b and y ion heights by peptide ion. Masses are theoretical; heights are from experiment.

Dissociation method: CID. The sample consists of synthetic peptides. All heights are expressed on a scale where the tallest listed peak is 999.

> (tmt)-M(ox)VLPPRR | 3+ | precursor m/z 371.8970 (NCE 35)
175.119 250 y(1)
263.166 749 y(4)²⁺
428.273 500 y(3)
470.286 250 b(6)²⁺
476.274 999 b(2)
525.326 999 y(4)
589.358 250 b(3)

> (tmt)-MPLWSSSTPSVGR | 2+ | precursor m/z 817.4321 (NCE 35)
361.211 320 b(1)
458.263 20 b(2)
515.294 90 y(5)
571.348 100 b(3)
616.341 30 y(6)
637.330 20 y(12)²⁺
703.373 50 y(7)
757.427 110 b(4)
790.405 80 y(8)
844.459 50 b(5)
877.437 200 y(9)
931.491 30 b(6)
1018.523 40 b(7)
1063.517 160 y(10)
1119.571 100 b(8)
1176.601 40 y(11)
1273.654 999 y(12)
1303.655 10 b(10)
1402.724 10 b(11)
1459.745 20 b(12)

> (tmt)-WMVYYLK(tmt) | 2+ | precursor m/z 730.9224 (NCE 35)
376.276 551 y(1)
416.250 487 b(1)
457.781 51 y(5)²⁺
489.360 346 y(2)
523.301 26 y(6)²⁺
547.290 768 b(2)
646.358 679 b(3)
652.423 615 y(3)
809.422 397 b(4)
815.486 999 y(4)
914.555 756 y(5)
972.485 256 b(5)
1045.595 615 y(6)
1085.569 243 b(6)

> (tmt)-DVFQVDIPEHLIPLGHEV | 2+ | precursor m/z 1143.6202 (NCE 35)
345.197 30 b(1)
384.188 30 y(3)
441.209 50 y(4)
444.266 50 b(2)
554.293 10 y(5)
591.334 80 b(3)
651.346 719 y(6)
705.367 100 b(10)²⁺
719.393 160 b(4)
761.909 90 b(11)²⁺
764.430 120 y(7)
818.461 330 b(5)
866.977 10 b(13)²⁺
877.514 30 y(8)
923.519 30 b(14)²⁺
933.488 999 b(6)
952.030 20 b(15)²⁺
971.525 10 y(17)²⁺
1014.573 110 y(9)
1020.559 120 b(16)²⁺
1046.572 709 b(7)
1085.081 290 b(17)²⁺
1240.668 410 y(11)
1272.667 90 b(9)
1353.753 340 y(12)
1409.726 100 b(10)
1468.779 80 y(13)
1522.810 220 b(11)
1567.848 40 y(14)
1635.894 719 b(12)
1695.906 10 y(15)
1842.975 40 y(16)
1846.031 40 b(14)
1903.053 20 b(15)
1942.043 20 y(17)

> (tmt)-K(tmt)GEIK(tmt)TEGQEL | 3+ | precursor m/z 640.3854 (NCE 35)
294.218 71 b(1)²⁺
387.250 428 b(3)²⁺
443.792 71 b(4)²⁺
517.290 250 y(7)²⁺
587.428 999 b(1)
622.421 321 b(5)²⁺
672.945 143 b(6)²⁺
737.466 321 b(7)²⁺
765.977 321 b(8)²⁺
773.492 71 b(3)
830.006 678 b(9)²⁺
886.576 71 b(4)
894.527 214 b(10)²⁺
1033.573 107 y(7)
1146.657 71 y(8)
1332.721 36 y(10)

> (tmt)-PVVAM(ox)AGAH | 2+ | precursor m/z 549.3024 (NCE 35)
156.077 120 y(1)
227.114 60 y(2)
284.135 70 y(3)
355.172 80 y(4)
426.291 80 b(2)
502.208 50 y(5)
525.360 240 b(3)
573.245 40 y(6)
596.397 150 b(4)
672.313 40 y(7)
743.432 130 b(5)
771.382 20 y(8)
814.469 140 b(6)
871.491 180 b(7)
942.528 999 b(8)

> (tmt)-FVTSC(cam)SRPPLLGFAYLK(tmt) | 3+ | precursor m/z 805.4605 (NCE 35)
376.276 272 y(1)
377.239 295 b(1)
476.307 204 b(2)
489.360 250 y(2)
520.821 114 y(7)²⁺
534.279 454 b(7)²⁺
577.355 91 b(3)
582.805 23 b(8)²⁺
625.889 23 y(9)²⁺
652.423 182 y(3)
664.387 68 b(4)
674.416 340 y(10)²⁺
687.874 23 b(10)²⁺
723.460 159 y(4)
744.416 159 b(11)²⁺
752.466 68 y(11)²⁺
772.926 45 b(12)²⁺
795.982 114 y(12)²⁺
824.417 45 b(5)
846.461 136 b(13)²⁺
870.529 68 y(5)
875.997 68 y(13)²⁺
881.979 204 b(14)²⁺
911.449 68 b(6)
919.513 182 y(14)²⁺
927.550 204 y(6)
963.511 318 b(15)²⁺
970.037 477 y(15)²⁺
1020.053 999 b(16)²⁺
1040.634 114 y(7)
1067.551 68 b(7)
1347.824 159 y(10)

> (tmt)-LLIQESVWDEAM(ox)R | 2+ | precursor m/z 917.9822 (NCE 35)
343.254 333 b(1)
456.338 333 b(2)
522.234 500 y(4)
569.422 333 b(3)
697.481 166 b(4)
826.524 500 b(5)
1009.441 166 y(8)
1012.624 166 b(7)
1266.542 166 y(10)
1313.730 999 b(9)
1379.626 166 y(11)
1442.773 166 b(10)
1492.710 166 y(12)

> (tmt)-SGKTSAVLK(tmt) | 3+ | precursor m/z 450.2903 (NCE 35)
294.718 67 y(3)²⁺
302.187 67 b(4)²⁺
330.236 100 y(4)²⁺
345.703 233 b(5)²⁺
373.752 67 y(5)²⁺
376.276 766 y(1)
381.221 300 b(6)²⁺
424.276 266 y(6)²⁺
430.756 999 b(7)²⁺
487.298 599 b(8)²⁺
488.324 133 y(7)²⁺
489.360 899 y(2)
502.319 133 b(3)
516.834 67 y(8)²⁺
588.428 400 y(3)
603.366 100 b(4)
659.465 200 y(4)
690.398 67 b(5)
761.435 67 b(6)

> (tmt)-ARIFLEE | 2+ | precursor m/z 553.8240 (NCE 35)
277.103 20 y(2)
301.207 20 b(1)
359.234 100 b(4)²⁺
390.187 20 y(3)
415.776 170 b(5)²⁺
457.308 50 b(2)
480.297 999 b(6)²⁺
537.255 20 y(4)
570.393 10 b(3)
717.461 30 b(4)
806.441 20 y(6)
830.545 70 b(5)
959.588 50 b(6)

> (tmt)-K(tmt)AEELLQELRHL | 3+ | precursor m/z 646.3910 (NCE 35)
269.161 106 y(2)
294.218 76 b(1)²⁺
329.736 30 b(2)²⁺
394.258 288 b(3)²⁺
425.262 91 y(3)
454.769 30 y(7)²⁺
458.779 484 b(4)²⁺
511.311 136 y(8)²⁺
515.321 500 b(5)²⁺
538.346 500 y(4)
571.863 379 b(6)²⁺
575.833 30 y(9)²⁺
587.428 227 b(1)
635.892 242 b(7)²⁺
640.354 15 y(10)²⁺
658.465 30 b(2)
667.389 121 y(5)
700.414 999 b(8)²⁺
756.956 136 b(9)²⁺
787.508 30 b(3)
795.447 197 y(6)
835.006 348 b(10)²⁺
903.536 91 b(11)²⁺
908.531 136 y(7)
916.550 45 b(4)
1021.615 106 y(8)
1029.635 45 b(5)
1142.719 45 b(6)
1150.658 61 y(9)
1350.738 15 y(11)